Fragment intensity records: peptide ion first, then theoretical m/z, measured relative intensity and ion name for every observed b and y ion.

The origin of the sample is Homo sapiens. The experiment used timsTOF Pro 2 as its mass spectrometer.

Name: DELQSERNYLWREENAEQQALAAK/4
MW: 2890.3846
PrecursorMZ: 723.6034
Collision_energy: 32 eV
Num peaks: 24
218.150 37 y2+
245.077 27 b2+
358.161 30 b3+
365.216 38 y7++
402.271 40 y4+
473.308 59 y5+
486.723 61 b8++
568.254 52 b9++
601.367 100 y6+
729.425 46 y7+
795.887 49 b12++
822.410 43 y14++
858.468 33 y8+
878.952 46 y15++
929.505 26 y9+
960.484 42 y16++
972.438 10 b8+
981.951 50 b15++
1017.469 73 b16++
1017.506 42 y17++
1081.990 42 b17++
1135.501 12 b9+
1146.020 40 b18++
1245.568 42 b20++

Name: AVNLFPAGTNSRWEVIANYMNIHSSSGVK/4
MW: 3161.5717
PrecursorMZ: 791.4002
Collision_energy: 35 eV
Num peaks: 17
285.156 39 b3+
398.240 100 b4+
477.267 65 y5+
530.266 93 y10++
545.308 84 b5+
564.299 71 y6+
611.798 100 y11++
701.358 84 y7+
704.338 56 y13++
810.414 93 y15++
814.442 30 y8+
871.467 52 b9+
874.935 83 y16++
928.485 55 y9+
1059.525 95 y10+
1225.598 55 y22++
1430.695 32 b26++

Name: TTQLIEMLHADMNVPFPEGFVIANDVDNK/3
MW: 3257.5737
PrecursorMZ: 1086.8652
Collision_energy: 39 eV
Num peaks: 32
331.161 58 b3+
376.183 47 y3+
444.245 58 b4+
557.329 34 b5+
590.278 37 y5+
704.321 55 y6+
709.352 95 y13++
749.855 88 b13++
775.358 100 y7+
799.389 76 b14++
817.412 35 b7+
831.412 87 y15++
847.916 48 b15++
880.946 67 y16++
921.450 73 b16++
937.968 82 y17++
987.511 31 y9+
1034.498 59 b18++
1063.008 35 b19++
1136.542 37 b20++
1165.050 56 y21++
1186.077 48 b21++
1191.600 31 y11+
1221.592 72 y22++
1242.619 43 b22++
1351.633 41 y24++
1384.660 28 b12+
1392.672 33 b25++
1417.696 17 y13+
1499.720 30 b27++
1597.771 8 b14+
1661.817 57 y15+

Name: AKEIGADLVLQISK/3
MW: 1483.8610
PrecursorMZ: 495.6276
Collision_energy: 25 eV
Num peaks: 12
234.145 86 y2+
343.179 72 b7++
344.224 77 y6++
347.229 32 y3+
475.287 42 y4+
570.325 28 b6+
588.372 100 y5+
685.352 98 b7+
687.440 56 y6+
798.436 89 b8+
897.504 19 b9+
915.551 30 y8+

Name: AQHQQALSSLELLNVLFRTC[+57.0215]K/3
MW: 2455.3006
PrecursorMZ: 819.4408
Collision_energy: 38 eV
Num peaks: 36
337.162 47 b3+
412.726 43 y6++
432.720 73 b8++
462.260 54 y7++
465.220 42 b4+
532.778 42 b10++
564.292 43 y4+
593.279 67 b5+
597.299 100 b11++
632.366 44 y10++
653.841 47 b12++
664.316 47 b6+
696.887 61 y11++
710.383 39 b13++
711.361 33 y5+
767.405 62 b14++
777.400 36 b7+
796.945 61 y13++
816.939 41 b15++
824.445 49 y6+
840.461 72 y14++
864.432 49 b8+
873.481 55 b16++
897.003 54 y15++
923.513 49 y7+
932.522 47 y16++
951.464 18 b9+
996.551 65 y17++
1037.556 31 y8+
1060.580 50 y18++
1064.548 35 b10+
1129.110 41 y19++
1150.640 23 y9+
1193.591 20 b11+
1263.724 26 y10+
1419.759 23 b13+